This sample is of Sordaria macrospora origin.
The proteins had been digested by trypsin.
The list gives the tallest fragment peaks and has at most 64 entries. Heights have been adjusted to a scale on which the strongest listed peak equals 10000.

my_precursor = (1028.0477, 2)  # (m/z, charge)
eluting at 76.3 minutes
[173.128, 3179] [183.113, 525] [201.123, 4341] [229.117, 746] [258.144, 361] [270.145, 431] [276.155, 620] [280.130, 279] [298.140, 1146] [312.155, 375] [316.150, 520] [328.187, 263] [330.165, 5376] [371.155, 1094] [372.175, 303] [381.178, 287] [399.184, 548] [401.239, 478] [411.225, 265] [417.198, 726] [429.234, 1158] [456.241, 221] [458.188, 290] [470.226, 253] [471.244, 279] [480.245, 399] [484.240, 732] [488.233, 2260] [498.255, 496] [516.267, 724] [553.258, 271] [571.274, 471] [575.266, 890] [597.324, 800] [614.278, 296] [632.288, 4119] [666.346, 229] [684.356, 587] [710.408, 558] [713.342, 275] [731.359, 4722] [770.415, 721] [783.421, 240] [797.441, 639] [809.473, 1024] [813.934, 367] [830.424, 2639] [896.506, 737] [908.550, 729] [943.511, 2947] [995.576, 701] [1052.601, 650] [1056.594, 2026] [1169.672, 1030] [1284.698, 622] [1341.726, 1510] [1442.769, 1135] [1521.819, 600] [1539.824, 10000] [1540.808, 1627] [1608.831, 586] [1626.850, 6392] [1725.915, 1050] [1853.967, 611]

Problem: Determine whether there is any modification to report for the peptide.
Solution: Nope.

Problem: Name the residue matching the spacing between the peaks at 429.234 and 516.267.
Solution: Peak-to-peak difference 87.033; matches serine (S), residue mass 87.032.

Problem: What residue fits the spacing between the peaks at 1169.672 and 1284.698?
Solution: The gap amounts to 115.026; the matching residue is aspartate (D) at residue mass 115.027.

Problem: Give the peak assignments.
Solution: 276.155 y2 | 488.233 y4 | 575.266 y5 | 632.288 y6 | 731.359 y7 | 830.424 y8 | 943.511 y9 | 1056.594 y10 | 1169.672 y11 | 1284.698 y12 | 1341.726 y13 | 1442.769 y14 | 1539.824 y15 | 770.415 y15^2 | 1626.850 y16 | 813.934 y16^2 | 1725.915 y17 | 201.123 b2 | 330.165 b3 | 429.234 b4 | 516.267 b5 | 258.144 y2-H2O | 470.226 y4-H2O | 614.278 y6-H2O | 713.342 y7-H2O | 1521.819 y15-H2O | 1608.831 y16-H2O | 183.113 b2-H2O | 312.155 b3-H2O | 411.225 b4-H2O | 498.255 b5-H2O | 173.128 a2 | 401.239 a4 | 229.117 int. VE | 298.140 int. EVS-H2O | 316.150 int. EVS | 328.187 int. VEV | 371.155 int. PTGD | 484.240 int. PTGDI | 597.324 int. PTGDII

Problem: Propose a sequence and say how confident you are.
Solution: TVEVSPTGDIILVVGSPDEK (99%)

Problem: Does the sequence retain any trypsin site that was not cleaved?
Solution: None.

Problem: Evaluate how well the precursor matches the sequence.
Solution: Theory gives m/z 1028.0464; the error is then +1.2 ppm.

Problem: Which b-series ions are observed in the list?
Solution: b2, b3, b4 and b5.